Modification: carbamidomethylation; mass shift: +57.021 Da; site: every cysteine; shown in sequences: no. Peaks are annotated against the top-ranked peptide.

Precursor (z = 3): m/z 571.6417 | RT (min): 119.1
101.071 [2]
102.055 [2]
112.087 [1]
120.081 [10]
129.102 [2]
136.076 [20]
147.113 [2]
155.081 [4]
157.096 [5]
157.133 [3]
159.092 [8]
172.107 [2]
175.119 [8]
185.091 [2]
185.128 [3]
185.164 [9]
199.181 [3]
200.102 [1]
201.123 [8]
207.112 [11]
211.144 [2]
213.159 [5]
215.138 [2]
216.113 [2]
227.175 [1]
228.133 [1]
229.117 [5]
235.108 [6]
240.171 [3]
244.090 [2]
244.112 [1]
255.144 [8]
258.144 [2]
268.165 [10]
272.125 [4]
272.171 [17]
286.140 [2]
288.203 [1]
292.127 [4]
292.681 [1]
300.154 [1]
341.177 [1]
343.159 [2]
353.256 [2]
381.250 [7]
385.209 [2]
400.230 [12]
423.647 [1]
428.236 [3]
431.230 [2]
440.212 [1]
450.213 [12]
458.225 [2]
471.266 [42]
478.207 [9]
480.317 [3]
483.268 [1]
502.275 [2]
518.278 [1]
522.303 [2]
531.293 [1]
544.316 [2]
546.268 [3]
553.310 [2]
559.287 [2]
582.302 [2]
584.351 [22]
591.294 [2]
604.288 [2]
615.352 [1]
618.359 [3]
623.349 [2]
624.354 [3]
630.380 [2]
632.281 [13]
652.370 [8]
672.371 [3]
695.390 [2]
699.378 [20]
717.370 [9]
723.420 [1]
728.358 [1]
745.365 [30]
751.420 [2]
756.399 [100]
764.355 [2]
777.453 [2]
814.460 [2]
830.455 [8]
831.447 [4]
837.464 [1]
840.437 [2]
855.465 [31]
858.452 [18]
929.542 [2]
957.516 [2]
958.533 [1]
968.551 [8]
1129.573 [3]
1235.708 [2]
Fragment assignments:
  175.119 y1+
  272.171 y2+
  400.230 y3+
  471.266 y4+
  584.351 y5+
  292.681 y5++
  699.378 y6+
  756.399 y7+
  855.465 y8+
  428.236 y8++
  968.551 y9+
  1235.708 y12+
  618.359 y12++
  235.108 b2+
  292.127 b3+
  478.207 b4+
  632.281 b6+
  745.365 b7+
  858.452 b8+
  957.516 b9+
  1129.573 b11+
  255.144 y2-NH3+
  837.464 y8-H2O+
  840.437 b8-H2O+
  207.112 a2+
  450.213 a4+
  604.288 a6+
  717.370 a7+
  830.455 a8+
  129.102 internal VG-CO
  155.081 internal PG
  157.096 internal VG
  157.133 internal IA-CO
  172.107 internal AQ-CO
  185.128 internal IA
  185.164 internal LV-CO
  199.181 internal IL-CO
  200.102 internal AQ
  201.123 internal DI-CO
  213.159 internal LV
  227.175 internal IL
  229.117 internal DI
  268.165 internal PGI
  272.125 internal VGD
  286.140 internal GDI
  300.154 internal DIA
  381.250 internal PGIL
  385.209 internal LVGD
  480.317 internal PGILV
  101.071 immonium Q
  112.087 immonium R-NH3
  136.076 immonium Y
  159.092 immonium W
Best candidate: YAGWPGILVGDIAQPR [0.65]; or YAGWPGLLVGDIAQPR [0.30]
Mass alone cannot separate the I and L versions.
Neutral mass: 1711.903 Da

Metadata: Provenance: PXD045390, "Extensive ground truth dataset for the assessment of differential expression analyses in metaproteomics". The protease here was trypsin. Spectra were acquired by HCD fragmentation; the instrument was Orbitrap Exploris 480.